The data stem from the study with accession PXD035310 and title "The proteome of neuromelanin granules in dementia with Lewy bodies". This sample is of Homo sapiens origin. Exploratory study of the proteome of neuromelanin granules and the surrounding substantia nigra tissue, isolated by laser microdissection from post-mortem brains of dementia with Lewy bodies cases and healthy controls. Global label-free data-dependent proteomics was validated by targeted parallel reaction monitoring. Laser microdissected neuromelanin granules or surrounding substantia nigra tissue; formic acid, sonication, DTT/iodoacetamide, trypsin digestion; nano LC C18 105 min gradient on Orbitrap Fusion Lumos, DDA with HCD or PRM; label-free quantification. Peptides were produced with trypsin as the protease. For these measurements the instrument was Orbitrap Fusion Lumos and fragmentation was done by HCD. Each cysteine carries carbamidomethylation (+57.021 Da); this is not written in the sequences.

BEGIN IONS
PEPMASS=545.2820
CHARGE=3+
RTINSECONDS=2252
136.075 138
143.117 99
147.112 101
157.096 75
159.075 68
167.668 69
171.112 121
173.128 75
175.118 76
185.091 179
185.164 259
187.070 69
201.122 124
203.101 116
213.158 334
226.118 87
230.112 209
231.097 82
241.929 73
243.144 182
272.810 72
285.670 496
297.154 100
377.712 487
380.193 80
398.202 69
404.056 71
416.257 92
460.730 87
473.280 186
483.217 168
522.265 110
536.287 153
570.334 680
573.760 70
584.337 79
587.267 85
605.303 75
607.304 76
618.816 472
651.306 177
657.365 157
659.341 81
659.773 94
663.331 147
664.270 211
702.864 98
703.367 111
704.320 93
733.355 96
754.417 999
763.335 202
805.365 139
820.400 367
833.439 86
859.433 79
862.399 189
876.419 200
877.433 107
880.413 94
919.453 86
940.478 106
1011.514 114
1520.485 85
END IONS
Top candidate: GATPAPQAGEPSPGLGAR (almost certain, 99%)
Modifications: none | Elemental formula: C69H112N22O24 | Calculated mass: 1632.8220 Da | Precursor mass error: +1.3 ppm | Share of listed intensity explained: 58% | Species: Homo sapiens | Observed mass: 1632.824 Da
Interpreted peaks: int(GL-CO) (143.117); int(PS-CO) (157.096); int(GE-CO) (159.075); int(GL) (171.112); y1+ (175.118); int(PS) (185.091); int(GE) (187.070); int(PQ) (226.118); b3+ (230.112); y6++ (285.670); int(APQ) (297.154); y8++ (377.712); b5-H2O+ (380.193); b5+ (398.202); y4+ (416.257); y5+ (473.280); int(PQAGE) (483.217); int(PAPQAG) (522.265); y6+ (570.334); b7-H2O+ (605.303); y13++ (618.816); y7+ (657.365); y15++ (702.864); y15++ isotope (703.367); b9-H2O+ (733.355); y8+ (754.417); b10-H2O+ (862.399); b10+ (880.413); y10+ (940.478); y11+ (1011.514)